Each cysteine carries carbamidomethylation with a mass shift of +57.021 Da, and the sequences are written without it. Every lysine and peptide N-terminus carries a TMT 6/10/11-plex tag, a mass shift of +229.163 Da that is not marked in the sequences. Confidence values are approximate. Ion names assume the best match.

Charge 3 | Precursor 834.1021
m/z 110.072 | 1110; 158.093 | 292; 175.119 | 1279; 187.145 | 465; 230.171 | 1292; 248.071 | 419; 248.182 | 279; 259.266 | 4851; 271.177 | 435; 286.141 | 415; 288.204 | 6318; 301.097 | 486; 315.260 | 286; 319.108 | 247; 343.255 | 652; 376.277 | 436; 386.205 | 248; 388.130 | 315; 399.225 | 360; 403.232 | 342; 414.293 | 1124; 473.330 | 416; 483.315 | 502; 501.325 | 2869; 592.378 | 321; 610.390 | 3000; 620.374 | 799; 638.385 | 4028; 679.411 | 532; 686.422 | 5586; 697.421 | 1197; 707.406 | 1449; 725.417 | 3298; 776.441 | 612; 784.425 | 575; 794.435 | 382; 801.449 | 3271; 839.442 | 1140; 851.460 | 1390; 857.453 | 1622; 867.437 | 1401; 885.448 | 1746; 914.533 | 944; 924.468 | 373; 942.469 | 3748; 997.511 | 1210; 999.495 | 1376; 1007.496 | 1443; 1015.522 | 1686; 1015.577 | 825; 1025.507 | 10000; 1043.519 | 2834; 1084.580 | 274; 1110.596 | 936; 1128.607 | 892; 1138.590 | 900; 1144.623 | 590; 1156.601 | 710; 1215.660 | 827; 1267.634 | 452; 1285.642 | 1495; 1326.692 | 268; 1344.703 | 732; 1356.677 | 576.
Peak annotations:
mz,ion
175.119,y1 +R
288.204,y2 +L
403.232,y3 +D
686.422,y6 +GLI
801.449,y7 +N[+0.9840]
914.533,y8 +I
1015.577,y9 +T
1144.623,y10 +E
1215.660,y11 +A
1344.703,y12 +E
343.255,b1 +L
414.293,b2 +A
501.325,b3 +S
638.385,b4 +H
725.417,b5 +S
885.448,b6 +C
942.469,b7 +G
1043.519,b8 +T
1156.601,b9 +I
1285.642,b10 +E
1356.677,b11 +A
158.093,y1-NH3
271.177,y2-NH3
386.205,y3-NH3
784.425,y7-NH3
1326.692,y12-H2O
483.315,b3-H2O
620.374,b4-H2O
707.406,b5-H2O
867.437,b6-H2O
924.468,b7-H2O
1025.507,b8-H2O
1138.590,b9-H2O
1267.634,b10-H2O
315.260,a1
473.330,a3
610.390,a4
697.421,a5
857.453,a6
1015.522,a8
1128.607,a9
248.071,int(SC)
286.141,int(IN[+0.9840]G)
301.097,int(CGT-H2O)
319.108,int(CGT)
399.225,int(IN[+0.9840]GL)
110.072,immonium H
230.171,cleaved tag
Candidate sequences:
1. LASHSCGTIEAETIN[+0.9840]GLIDLR	0.99
Modifications: deamidation on N15
Molecular formula: C103[13C]4H179N28[15N]O37S
Precursor mass error: +0.1 ppm
Matched intensity: 82%
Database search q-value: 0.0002

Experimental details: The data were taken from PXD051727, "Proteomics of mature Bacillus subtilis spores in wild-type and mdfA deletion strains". Source organism: Bacillus subtilis PY79. Recorded for this sample: strain: PY79; material: mature spores; extract: high pH reversed-phase peptide fraction; fraction: 3. Peptides were produced with trypsin as the protease. The spectra were recorded on Orbitrap Fusion.